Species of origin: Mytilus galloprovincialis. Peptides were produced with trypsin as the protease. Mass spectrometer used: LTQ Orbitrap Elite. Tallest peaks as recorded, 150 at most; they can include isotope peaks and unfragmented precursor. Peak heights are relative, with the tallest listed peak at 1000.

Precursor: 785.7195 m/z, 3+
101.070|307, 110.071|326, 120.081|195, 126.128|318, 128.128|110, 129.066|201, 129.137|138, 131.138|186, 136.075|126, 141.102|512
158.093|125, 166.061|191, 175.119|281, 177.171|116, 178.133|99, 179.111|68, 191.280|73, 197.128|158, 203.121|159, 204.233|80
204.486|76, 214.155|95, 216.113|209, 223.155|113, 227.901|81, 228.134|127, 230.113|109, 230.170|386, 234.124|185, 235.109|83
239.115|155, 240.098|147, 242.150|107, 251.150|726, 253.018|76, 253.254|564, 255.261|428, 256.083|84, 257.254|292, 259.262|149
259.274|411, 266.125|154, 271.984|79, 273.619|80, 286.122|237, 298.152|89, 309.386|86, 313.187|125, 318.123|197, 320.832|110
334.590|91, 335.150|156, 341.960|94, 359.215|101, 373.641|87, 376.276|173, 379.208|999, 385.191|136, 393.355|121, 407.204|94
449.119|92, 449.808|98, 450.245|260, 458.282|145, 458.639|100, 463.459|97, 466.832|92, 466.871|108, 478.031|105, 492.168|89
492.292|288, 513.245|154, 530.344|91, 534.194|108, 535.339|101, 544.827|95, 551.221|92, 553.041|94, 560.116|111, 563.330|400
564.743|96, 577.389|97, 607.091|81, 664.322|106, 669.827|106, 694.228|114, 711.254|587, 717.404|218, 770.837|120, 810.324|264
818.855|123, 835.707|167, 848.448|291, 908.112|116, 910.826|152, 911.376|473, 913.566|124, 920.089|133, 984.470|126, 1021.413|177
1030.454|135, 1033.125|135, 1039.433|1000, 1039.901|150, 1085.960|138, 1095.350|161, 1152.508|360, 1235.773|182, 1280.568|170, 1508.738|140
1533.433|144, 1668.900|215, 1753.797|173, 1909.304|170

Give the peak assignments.
101.070 (immonium Q) | 110.071 (immonium H) | 126.128 (tag reporter) | 128.128 (tag reporter) | 129.137 (tag reporter) | 131.138 (tag reporter) | 158.093 (y1-NH3+) | 175.119 (y1+) | 223.155 (a2+) | 251.150 (b2+) | 286.122 (internal-PGM) | 313.187 (internal-QLA) | 318.123 (y2-NH3+) | 335.150 (y2+) | 379.208 (b3+) | 385.191 (internal-PGMV) | 450.245 (internal-HQLA) | 492.292 (b4+) | 534.194 (y4-NH3+) | 535.339 (a5+) | 551.221 (y4+) | 563.330 (b5+) | 694.228 (y5-NH3+) | 711.254 (y5+) | 717.404 (b7+) | 810.324 (y6+) | 848.448 (b8+) | 911.376 (y7+) | 1021.413 (y8-H2O+) | 1039.433 (y8+) | 1152.508 (y9+) | 1280.568 (y10+)

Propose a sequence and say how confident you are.
IHQLAPGMVQQIQTVC[Carbamidomethyl]SEC[Carbamidomethyl]R
Probability correct: 0.99

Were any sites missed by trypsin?
None.

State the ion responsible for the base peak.
m/z 1039.433 is assigned as y8+, that is, the last 8 residues (QTVCSECR), charge 1+.